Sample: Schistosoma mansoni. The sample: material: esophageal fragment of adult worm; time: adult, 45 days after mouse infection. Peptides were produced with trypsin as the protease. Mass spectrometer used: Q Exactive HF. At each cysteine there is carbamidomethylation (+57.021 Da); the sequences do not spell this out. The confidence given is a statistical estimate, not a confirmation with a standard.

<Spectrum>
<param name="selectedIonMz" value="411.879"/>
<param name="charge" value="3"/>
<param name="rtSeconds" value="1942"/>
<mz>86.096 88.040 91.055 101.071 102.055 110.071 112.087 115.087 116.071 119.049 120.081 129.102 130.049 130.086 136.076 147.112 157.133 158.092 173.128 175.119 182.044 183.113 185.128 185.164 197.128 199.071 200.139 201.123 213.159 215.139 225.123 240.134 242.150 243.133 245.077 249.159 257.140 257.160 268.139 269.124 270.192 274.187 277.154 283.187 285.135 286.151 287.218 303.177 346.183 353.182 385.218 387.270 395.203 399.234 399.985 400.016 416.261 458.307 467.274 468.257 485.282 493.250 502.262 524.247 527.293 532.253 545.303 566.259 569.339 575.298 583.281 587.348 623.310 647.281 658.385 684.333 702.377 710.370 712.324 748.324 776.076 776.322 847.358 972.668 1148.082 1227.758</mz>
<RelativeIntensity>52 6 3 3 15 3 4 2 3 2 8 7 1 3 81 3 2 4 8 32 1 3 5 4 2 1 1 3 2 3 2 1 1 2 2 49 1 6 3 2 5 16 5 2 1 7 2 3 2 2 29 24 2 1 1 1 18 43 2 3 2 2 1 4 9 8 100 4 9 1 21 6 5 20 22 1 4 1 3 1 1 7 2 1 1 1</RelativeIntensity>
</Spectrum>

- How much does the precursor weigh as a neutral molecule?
  1232.615 Da = 3 × (m/z − 1.00728).

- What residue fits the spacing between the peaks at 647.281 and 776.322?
  Taking the difference yields 129.041, in agreement with glutamate (E), residue mass 129.043.

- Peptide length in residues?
  It contains 10 residues.

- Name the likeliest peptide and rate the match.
  RLDM(ox)DEALVR, 0.99

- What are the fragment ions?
  86.10: immonium L/I
88.04: immonium D
102.06: immonium E
112.09: immonium R-NH3
158.09: y1-NH3
175.12: y1
257.16: y2-NH3
270.19: b2
274.19: y2
385.22: b3
387.27: y3
458.31: y4
468.26: b4-CH4SO
532.25: b4
569.34: y5-H2O
583.28: b5-CH4SO
587.35: y5
647.28: b5
702.38: y6
712.32: b6-CH4SO
748.32: a6
776.32: b6
847.36: b7

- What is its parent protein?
  Putative ankyrin 2,3/unc44 (A0A3Q0KP19), residues 1388 to 1397; number of other genes with the same peptide: 1.

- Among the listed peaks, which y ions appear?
  y1, y2, y3, y4, y5 and y6.

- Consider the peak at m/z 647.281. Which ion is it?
  m/z 647.281 = b5; the first 5 residues (RLDMD), charge 1+.